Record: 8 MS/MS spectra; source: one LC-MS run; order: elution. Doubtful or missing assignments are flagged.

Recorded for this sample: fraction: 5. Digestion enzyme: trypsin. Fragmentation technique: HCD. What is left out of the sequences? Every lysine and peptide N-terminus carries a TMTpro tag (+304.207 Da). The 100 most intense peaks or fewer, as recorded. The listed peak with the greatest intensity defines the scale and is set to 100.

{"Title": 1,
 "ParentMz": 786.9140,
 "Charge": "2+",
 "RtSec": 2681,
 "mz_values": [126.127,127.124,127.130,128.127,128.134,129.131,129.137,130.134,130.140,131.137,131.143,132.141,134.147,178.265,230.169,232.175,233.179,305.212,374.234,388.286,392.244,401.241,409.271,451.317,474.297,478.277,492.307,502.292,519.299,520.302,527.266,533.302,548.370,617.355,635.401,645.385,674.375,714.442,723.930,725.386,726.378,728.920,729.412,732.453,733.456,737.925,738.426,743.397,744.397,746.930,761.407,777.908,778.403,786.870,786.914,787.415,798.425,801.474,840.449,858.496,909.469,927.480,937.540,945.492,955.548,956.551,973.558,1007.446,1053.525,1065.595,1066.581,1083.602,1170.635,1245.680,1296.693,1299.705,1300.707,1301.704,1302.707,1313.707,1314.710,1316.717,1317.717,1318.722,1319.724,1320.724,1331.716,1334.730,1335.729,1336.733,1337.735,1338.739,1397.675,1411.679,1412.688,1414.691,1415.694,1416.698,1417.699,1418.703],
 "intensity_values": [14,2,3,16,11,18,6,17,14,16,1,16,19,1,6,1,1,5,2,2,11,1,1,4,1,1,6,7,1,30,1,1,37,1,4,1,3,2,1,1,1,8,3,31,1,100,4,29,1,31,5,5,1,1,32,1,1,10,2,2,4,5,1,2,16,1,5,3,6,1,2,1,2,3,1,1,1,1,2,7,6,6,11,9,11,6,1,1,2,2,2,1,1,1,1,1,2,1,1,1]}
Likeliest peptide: SQPGS(ph)PSPK - very high, 99%
Fragment matches: 126.127 reporter ion; 127.124 reporter ion; 127.130 reporter ion; 128.127 reporter ion; 128.134 reporter ion; 129.131 reporter ion; 129.137 reporter ion; 130.134 reporter ion; 130.140 reporter ion; 131.137 reporter ion; 131.143 reporter ion; 132.141 reporter ion; 134.147 reporter ion; 305.212 whole tag; 392.244 b1; 401.241 y5-H3PO4++; 451.317 y1; 478.277 y7-H3PO4++; 492.307 a2; 502.292 b2-H2O; 520.302 b2; 527.266 y7++; 548.370 y2; 617.355 b3; 635.401 y3; 674.375 b4; 714.442 y4-H2O; 732.453 y4; 733.456 y4 iso1; 737.925 p-H3PO4++; 738.426 p-H3PO4++ iso1; 743.397 b5-H3PO4; 744.397 b5-H3PO4 iso1; 777.908 p-H2O++; 778.403 p-H2O++ iso1; 786.914 p++; 787.415 p++ iso1; 801.474 y5-H3PO4; 840.449 b6-H3PO4; 858.496 y6-H3PO4; 927.480 b7-H3PO4; 955.548 y7-H3PO4; 956.551 y7-H3PO4 iso1; 1007.446 b7-H2O; 1053.525 y7; 1083.602 y8-H3PO4

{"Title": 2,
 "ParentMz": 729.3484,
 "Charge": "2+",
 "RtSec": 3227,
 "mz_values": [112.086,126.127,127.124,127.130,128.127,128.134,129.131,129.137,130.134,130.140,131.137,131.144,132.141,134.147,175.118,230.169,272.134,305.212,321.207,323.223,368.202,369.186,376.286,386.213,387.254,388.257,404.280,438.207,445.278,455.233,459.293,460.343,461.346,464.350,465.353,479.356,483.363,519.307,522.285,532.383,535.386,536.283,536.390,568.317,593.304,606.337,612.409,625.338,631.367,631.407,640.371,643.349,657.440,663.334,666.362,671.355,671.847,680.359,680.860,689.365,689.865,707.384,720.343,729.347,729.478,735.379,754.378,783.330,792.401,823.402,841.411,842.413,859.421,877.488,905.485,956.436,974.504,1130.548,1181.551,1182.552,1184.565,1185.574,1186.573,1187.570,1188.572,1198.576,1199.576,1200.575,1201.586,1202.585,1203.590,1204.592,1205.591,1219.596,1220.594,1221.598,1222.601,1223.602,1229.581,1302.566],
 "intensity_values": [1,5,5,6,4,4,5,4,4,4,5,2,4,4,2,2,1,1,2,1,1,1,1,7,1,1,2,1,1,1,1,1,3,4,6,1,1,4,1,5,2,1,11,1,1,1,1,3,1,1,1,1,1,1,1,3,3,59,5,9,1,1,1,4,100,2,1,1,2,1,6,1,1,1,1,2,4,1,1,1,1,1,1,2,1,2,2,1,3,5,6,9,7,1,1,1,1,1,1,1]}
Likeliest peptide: VDSEGIS(ph)PNR - very high, 99%
Fragment matches: 112.086 immonium R-NH3; 126.127 reporter ion; 127.124 reporter ion; 127.130 reporter ion; 128.127 reporter ion; 128.134 reporter ion; 129.131 reporter ion; 129.137 reporter ion; 130.134 reporter ion; 130.140 reporter ion; 131.137 reporter ion; 131.144 reporter ion; 132.141 reporter ion; 134.147 reporter ion; 175.118 y1; 272.134 y2-NH3; 305.212 whole tag; 368.202 y3-H2O; 369.186 y3-NH3; 376.286 a1; 386.213 y3; 404.280 b1; 455.233 y4-H3PO4; 519.307 b2; 568.317 y5-H3PO4; 606.337 b3; 625.338 y6-H3PO4; 680.359 p-H3PO4++; 680.860 p-H3PO4++ iso1; 707.384 a4; 720.343 p-H2O++; 729.347 p++; 735.379 b4; 754.378 y7-H3PO4; 792.401 b5; 841.411 y8-H3PO4; 842.413 y8-H3PO4 iso1; 877.488 a6; 905.485 b6; 956.436 y9-H3PO4; 974.504 b7-H3PO4

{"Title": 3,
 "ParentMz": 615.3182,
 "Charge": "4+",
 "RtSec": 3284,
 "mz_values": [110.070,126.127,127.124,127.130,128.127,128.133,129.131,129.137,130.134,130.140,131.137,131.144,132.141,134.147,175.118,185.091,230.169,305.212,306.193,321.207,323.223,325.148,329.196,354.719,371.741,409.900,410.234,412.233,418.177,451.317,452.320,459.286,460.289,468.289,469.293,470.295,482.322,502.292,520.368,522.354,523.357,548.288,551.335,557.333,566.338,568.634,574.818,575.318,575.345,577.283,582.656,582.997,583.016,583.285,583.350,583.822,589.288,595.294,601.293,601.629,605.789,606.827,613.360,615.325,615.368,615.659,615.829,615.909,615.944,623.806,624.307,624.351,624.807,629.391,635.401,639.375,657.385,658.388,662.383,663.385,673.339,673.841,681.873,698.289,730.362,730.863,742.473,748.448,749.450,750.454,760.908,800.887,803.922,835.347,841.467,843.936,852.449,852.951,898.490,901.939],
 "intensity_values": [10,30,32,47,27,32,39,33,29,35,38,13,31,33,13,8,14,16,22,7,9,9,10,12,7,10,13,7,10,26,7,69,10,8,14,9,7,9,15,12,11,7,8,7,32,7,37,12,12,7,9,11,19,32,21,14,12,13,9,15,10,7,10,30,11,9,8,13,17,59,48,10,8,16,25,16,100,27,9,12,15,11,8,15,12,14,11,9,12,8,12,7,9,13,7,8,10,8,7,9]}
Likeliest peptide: PGPTPSGTNVGSSGRS(ph)PSK - low, 50%; PGPTPSGTNVGS(ph)SGRSPSK - very low, 25%; PGPTPSGTNVGSS(ph)GRSPSK - very low, 20%
The fragments leave the site open.
Fragment matches (first sequence): 126.127 reporter ion; 127.124 reporter ion; 127.130 reporter ion; 128.127 reporter ion; 128.133 reporter ion; 129.131 reporter ion; 129.137 reporter ion; 130.134 reporter ion; 130.140 reporter ion; 131.137 reporter ion; 131.144 reporter ion; 132.141 reporter ion; 134.147 reporter ion; 305.212 whole tag; 451.317 y1; 452.320 y1 iso1; 459.286 b2; 460.289 b2 iso1; 574.818 y9-H3PO4++; 575.318 y9-H3PO4++ iso1; 595.294 y8++; 601.293 y15+++; 601.629 y15+++ iso1; 623.806 y9++; 624.307 y9++ iso1; 624.351 y10-H3PO4++; 624.807 y9++ iso2; 629.391 a4; 635.401 y3; 639.375 b4-H2O; 657.385 b4; 658.388 b4 iso1; 673.339 y10++; 673.841 y10++ iso1; 730.362 y11++; 730.863 y11++ iso1; 800.887 y13-NH3++; 803.922 y14-H3PO4++; 841.467 b6; 852.449 y15-H3PO4++; 852.951 y15-H3PO4++ iso1; 898.490 b7

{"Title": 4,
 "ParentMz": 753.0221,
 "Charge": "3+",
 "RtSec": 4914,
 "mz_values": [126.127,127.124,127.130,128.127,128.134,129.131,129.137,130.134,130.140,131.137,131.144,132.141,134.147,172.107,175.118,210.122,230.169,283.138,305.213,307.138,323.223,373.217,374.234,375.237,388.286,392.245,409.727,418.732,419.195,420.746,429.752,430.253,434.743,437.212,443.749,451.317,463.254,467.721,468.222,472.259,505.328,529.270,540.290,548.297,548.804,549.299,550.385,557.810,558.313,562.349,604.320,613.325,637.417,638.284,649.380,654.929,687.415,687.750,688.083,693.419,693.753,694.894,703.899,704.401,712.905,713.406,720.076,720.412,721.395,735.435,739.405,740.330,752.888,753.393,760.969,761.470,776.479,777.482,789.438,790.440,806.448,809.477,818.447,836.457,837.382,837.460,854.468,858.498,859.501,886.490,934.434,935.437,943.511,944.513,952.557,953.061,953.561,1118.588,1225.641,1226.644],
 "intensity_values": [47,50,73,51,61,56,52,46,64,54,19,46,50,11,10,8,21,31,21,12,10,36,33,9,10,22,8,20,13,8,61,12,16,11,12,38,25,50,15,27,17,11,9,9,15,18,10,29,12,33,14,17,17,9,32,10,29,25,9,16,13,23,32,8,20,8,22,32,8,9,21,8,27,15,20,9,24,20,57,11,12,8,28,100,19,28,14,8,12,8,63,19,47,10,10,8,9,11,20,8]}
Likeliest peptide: SIGSAS(ph)PGPGQPPLSS(ph)PTR - high, 95%
Fragment matches: 126.127 reporter ion; 127.124 reporter ion; 127.130 reporter ion; 128.127 reporter ion; 128.134 reporter ion; 129.131 reporter ion; 129.137 reporter ion; 130.134 reporter ion; 130.140 reporter ion; 131.137 reporter ion; 131.144 reporter ion; 132.141 reporter ion; 134.147 reporter ion; 175.118 y1; 283.138 int PGQ; 305.213 whole tag; 373.217 y3; 392.245 b1; 418.732 y8-H3PO4++; 419.195 y7++; 437.212 int PGPGQ; 467.721 y8++; 468.222 y8++ iso1; 505.328 b2; 529.270 y5-H3PO4; 562.349 b3; 649.380 b4; 720.412 b5; 739.405 y7-H3PO4; 740.330 y6; 789.438 b6-H3PO4; 790.440 b6-H3PO4 iso1; 836.457 y8-H3PO4; 837.382 y7; 837.460 y8-H3PO4 iso1; 886.490 b7-H3PO4; 934.434 y8; 935.437 y8 iso1; 943.511 b8-H3PO4; 944.513 b8-H3PO4 iso1; 1118.588 y11-H3PO4; 1225.641 b11-H3PO4; 1226.644 b11-H3PO4 iso1

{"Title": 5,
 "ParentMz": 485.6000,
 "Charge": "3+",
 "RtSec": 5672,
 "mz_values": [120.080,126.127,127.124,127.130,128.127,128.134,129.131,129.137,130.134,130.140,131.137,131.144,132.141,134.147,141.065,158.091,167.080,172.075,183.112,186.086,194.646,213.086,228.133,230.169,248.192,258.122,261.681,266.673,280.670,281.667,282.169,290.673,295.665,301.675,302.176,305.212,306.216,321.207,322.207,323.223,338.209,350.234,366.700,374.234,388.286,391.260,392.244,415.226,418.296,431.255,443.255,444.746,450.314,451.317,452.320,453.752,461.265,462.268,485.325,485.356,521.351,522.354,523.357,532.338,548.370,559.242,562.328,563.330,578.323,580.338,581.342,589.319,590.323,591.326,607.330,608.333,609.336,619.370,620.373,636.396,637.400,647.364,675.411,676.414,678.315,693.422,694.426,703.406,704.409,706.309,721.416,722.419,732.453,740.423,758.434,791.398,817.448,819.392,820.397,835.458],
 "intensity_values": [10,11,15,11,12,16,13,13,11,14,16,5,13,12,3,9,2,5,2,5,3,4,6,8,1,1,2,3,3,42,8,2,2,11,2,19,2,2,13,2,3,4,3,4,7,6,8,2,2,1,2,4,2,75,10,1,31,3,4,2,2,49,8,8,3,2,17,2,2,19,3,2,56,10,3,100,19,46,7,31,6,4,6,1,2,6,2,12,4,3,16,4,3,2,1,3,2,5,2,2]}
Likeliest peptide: SS(ph)FLNAK - very high, 98%
Fragment matches: 120.080 immonium F; 126.127 reporter ion; 127.124 reporter ion; 127.130 reporter ion; 128.127 reporter ion; 128.134 reporter ion; 129.131 reporter ion; 129.137 reporter ion; 130.134 reporter ion; 130.140 reporter ion; 131.137 reporter ion; 131.144 reporter ion; 132.141 reporter ion; 134.147 reporter ion; 158.091 int NA-CO; 186.086 int NA; 228.133 int LN; 261.681 y2++; 305.212 whole tag; 306.216 whole tag iso1; 392.244 b1; 451.317 y1; 452.320 y1 iso1; 461.265 b2-H3PO4; 462.268 b2-H3PO4 iso1; 522.354 y2; 523.357 y2 iso1; 559.242 b2; 608.333 b3-H3PO4; 609.336 b3-H3PO4 iso1; 619.370 y3-NH3; 620.373 y3-NH3 iso1; 636.396 y3; 637.400 y3 iso1; 678.315 a3; 706.309 b3; 721.416 b4-H3PO4; 722.419 b4-H3PO4 iso1; 732.453 y4-NH3; 791.398 a4; 819.392 b4; 820.397 b4 iso1; 835.458 b5-H3PO4

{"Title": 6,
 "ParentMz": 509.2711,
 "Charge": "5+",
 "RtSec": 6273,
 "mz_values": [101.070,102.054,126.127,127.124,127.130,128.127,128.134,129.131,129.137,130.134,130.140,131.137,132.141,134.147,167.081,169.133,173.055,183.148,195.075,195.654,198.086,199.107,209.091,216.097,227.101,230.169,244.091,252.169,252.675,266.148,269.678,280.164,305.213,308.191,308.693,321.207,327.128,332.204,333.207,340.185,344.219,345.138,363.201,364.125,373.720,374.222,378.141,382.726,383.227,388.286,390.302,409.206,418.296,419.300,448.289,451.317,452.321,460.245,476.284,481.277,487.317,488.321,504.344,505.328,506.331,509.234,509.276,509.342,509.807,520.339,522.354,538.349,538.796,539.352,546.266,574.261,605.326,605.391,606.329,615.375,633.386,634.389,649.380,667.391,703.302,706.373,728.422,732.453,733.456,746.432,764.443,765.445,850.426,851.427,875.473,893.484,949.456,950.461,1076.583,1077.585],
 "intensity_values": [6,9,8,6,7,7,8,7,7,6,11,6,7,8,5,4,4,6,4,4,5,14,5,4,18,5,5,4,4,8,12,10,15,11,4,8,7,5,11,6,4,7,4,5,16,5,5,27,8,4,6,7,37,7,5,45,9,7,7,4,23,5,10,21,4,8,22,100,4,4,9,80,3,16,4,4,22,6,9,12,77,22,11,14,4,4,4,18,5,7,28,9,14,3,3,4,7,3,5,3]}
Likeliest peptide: LSQVN(deam)GATPVS(ph)PIEPESK - high, 90%
Fragment matches: 101.070 immonium Q; 102.054 immonium E; 126.127 reporter ion; 127.124 reporter ion; 127.130 reporter ion; 128.127 reporter ion; 128.134 reporter ion; 129.131 reporter ion; 129.137 reporter ion; 130.134 reporter ion; 130.140 reporter ion; 131.137 reporter ion; 132.141 reporter ion; 134.147 reporter ion; 173.055 int N(deam)G; 198.086 int SQ-H2O; 199.107 int TP; 209.091 int EP-H2O; 216.097 int SQ; 227.101 int EP; 244.091 int N(deam)GA; 269.678 y2++; 305.213 whole tag; 340.185 int PIE; 345.138 int N(deam)GAT; 364.125 int PVS(ph); 373.720 y4-H2O++; 374.222 y4-H2O++ iso1; 378.141 int S(ph)PI; 382.726 y4++; 383.227 y4++ iso1; 390.302 a1; 418.296 b1; 419.300 b1 iso1; 451.317 y1; 452.321 y1 iso1; 487.317 b2-H2O; 488.321 b2-H2O iso1; 505.328 b2; 506.331 b2 iso1; 520.339 y2-H2O; 538.349 y2; 539.352 y2 iso1; 574.261 int PVS(ph)PI; 605.391 a3; 615.375 b3-H2O; 633.386 b3; 634.389 b3 iso1; 649.380 y3-H2O; 667.391 y3; 703.302 int PVS(ph)PIE; 732.453 b4; 733.456 b4 iso1; 746.432 y4-H2O; 764.443 y4; 765.445 y4 iso1; 875.473 y5-H2O; 893.484 y5; 1076.583 b8; 1077.585 b8 iso1

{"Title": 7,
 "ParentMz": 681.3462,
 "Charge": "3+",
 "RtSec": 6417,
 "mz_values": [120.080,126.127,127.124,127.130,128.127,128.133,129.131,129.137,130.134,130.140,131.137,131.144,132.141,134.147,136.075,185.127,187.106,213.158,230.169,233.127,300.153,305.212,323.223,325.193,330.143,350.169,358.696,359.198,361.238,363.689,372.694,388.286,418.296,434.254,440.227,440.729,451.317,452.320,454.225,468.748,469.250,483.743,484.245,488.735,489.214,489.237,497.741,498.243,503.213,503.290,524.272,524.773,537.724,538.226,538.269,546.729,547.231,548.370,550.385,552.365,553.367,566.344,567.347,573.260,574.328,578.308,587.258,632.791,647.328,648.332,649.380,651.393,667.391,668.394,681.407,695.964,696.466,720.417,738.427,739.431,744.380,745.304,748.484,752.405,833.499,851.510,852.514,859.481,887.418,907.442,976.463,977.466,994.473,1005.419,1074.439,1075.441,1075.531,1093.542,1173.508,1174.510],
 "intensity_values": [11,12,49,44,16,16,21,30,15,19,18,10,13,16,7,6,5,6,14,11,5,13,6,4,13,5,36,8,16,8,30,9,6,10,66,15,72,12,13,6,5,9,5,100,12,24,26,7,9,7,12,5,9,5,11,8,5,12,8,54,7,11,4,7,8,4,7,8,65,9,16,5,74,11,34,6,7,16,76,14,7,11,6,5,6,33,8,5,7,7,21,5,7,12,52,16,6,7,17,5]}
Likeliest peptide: ESGS(ph)PYSVLADTK - very high, 99%
Fragment matches: 126.127 reporter ion; 127.124 reporter ion; 127.130 reporter ion; 128.127 reporter ion; 128.133 reporter ion; 129.131 reporter ion; 129.137 reporter ion; 130.134 reporter ion; 130.140 reporter ion; 131.137 reporter ion; 131.144 reporter ion; 132.141 reporter ion; 134.147 reporter ion; 136.075 immonium Y; 185.127 int LA; 187.106 int SV; 213.158 int VL; 300.153 int LAD; 305.212 whole tag; 325.193 y3-H2O++; 350.169 int YSV; 434.254 b1; 451.317 y1; 452.320 y1 iso1; 552.365 y2; 553.367 y2 iso1; 578.308 b3; 647.328 b4-H3PO4; 648.332 b4-H3PO4 iso1; 649.380 y3-H2O; 667.391 y3; 668.394 y3 iso1; 720.417 y4-H2O; 738.427 y4; 739.431 y4 iso1; 744.380 b5-H3PO4; 745.304 b4; 833.499 y5-H2O; 851.510 y5; 852.514 y5 iso1; 907.442 b6-H3PO4; 994.473 b7-H3PO4; 1005.419 b6; 1074.439 b7-H2O; 1075.441 b7-H2O iso1; 1093.542 b8-H3PO4; 1173.508 b8-H2O; 1174.510 b8-H2O iso1

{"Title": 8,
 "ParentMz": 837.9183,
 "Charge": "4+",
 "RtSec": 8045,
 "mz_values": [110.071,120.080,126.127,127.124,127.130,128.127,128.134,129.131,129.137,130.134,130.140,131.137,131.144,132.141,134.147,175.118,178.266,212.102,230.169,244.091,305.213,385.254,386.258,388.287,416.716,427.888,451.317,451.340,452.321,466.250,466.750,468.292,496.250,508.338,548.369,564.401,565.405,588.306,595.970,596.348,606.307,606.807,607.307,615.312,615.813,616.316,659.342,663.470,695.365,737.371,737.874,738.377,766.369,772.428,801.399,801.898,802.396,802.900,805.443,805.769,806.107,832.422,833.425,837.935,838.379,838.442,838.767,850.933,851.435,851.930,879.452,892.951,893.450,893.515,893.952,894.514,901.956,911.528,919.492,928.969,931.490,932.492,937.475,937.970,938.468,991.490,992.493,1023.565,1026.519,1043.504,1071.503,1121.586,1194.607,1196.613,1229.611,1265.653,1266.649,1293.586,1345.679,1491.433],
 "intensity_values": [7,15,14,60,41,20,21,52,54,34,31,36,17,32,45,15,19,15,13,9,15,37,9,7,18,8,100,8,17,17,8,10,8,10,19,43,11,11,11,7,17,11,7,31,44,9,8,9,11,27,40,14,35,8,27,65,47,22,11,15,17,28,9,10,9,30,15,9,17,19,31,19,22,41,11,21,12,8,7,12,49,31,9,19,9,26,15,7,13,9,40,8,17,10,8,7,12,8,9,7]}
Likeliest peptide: FGGEHVPNSPFQVTALAGDQPTVQT(ph)PLR with an M+1 precursor - low, 50%; FGGEHVPNSPFQVTALAGDQ(deam)PT(ph)VQTPLR - very low, 35%
Fragment matches (first sequence): 110.071 immonium H; 120.080 immonium F; 126.127 reporter ion; 127.124 reporter ion; 127.130 reporter ion; 128.127 reporter ion; 128.134 reporter ion; 129.131 reporter ion; 129.137 reporter ion; 130.134 reporter ion; 130.140 reporter ion; 131.137 reporter ion; 131.144 reporter ion; 132.141 reporter ion; 134.147 reporter ion; 175.118 y1; 244.091 int GGE; 305.213 whole tag; 385.254 y3; 386.258 y3 iso1; 416.716 b5++; 466.250 b6++; 466.750 b6++ iso1; 468.292 y4-H3PO4; 496.250 y8++; 596.348 y5-H3PO4; 606.307 b9-H2O++; 606.807 b9-H2O++ iso1; 607.307 b9-H2O++ iso2; 615.312 b9++; 615.813 b9++ iso1; 616.316 b9++ iso2; 695.365 b4; 737.371 b11++; 737.874 b11++ iso1; 738.377 b11++ iso2; 801.399 b12++; 801.898 b12++ iso1; 802.396 b12++ iso2; 802.900 b12++ iso3; 832.422 b5; 833.425 b5 iso1; 850.933 b13++; 851.435 b13++ iso1; 851.930 b13++ iso2; 892.951 b14-NH3++; 893.450 b14-NH3++ iso1; 893.515 y8-H3PO4; 893.952 b14-NH3++ iso2; 894.514 y8-H3PO4 iso1; 928.969 y17-H2O++; 931.490 b6; 932.492 b6 iso1; 937.970 y17++; 938.468 y17++ iso1; 991.490 y8; 992.493 y8 iso1; 1229.611 b9